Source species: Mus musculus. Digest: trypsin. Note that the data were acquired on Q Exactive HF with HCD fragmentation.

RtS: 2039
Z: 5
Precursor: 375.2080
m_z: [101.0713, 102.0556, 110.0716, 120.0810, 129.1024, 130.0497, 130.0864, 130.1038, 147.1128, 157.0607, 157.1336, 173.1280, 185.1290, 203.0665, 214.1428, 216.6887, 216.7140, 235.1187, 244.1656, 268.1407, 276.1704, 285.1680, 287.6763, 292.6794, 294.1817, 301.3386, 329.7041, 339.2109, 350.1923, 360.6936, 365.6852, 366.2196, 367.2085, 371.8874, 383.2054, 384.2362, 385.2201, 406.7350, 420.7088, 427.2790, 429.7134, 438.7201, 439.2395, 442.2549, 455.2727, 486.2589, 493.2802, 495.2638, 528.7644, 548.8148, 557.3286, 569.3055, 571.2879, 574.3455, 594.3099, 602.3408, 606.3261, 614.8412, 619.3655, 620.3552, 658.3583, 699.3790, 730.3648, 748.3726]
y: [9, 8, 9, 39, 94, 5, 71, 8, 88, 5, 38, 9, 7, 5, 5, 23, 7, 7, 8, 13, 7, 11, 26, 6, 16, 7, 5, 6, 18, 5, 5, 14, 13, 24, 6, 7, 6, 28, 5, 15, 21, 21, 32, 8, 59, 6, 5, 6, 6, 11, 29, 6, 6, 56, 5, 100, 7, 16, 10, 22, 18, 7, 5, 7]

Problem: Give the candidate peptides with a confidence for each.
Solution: ERVEPHQLAIDRPSPK
Confidence in the match: confident, 99%

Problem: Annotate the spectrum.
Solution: 101.0713 Imm-Q, 102.0556 a1, 110.0716 Imm-H, 129.1024 y1-H2O, 130.0864 y1-NH3, 130.1038 y1-H2O 13C, 147.1128 y1, 244.1656 y2, 268.1407 b2-H2O, 292.6794 y5++, 350.1923 y6++, 365.6852 b6-H2O++, 367.2085 b3-H2O, 385.2201 b3, 406.7350 y7++, 429.7134 b7-H2O++, 438.7201 b7++, 442.2549 y8++, 486.2589 b8-H2O++, 495.2638 b8++, 699.3790 y6, 730.3648 b6-H2O, 748.3726 b6

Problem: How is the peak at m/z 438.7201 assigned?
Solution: m/z 438.7201 represents b7++, namely the first 7 residues (ERVEPHQ), charge 2+.

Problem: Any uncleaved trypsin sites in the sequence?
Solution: The number of missed sites is 1: after R2.

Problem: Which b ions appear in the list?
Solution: b3, b6, b7 and b8.

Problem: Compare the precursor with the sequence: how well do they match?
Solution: By calculation the m/z is 375.2075, which means an error of +1.2 ppm.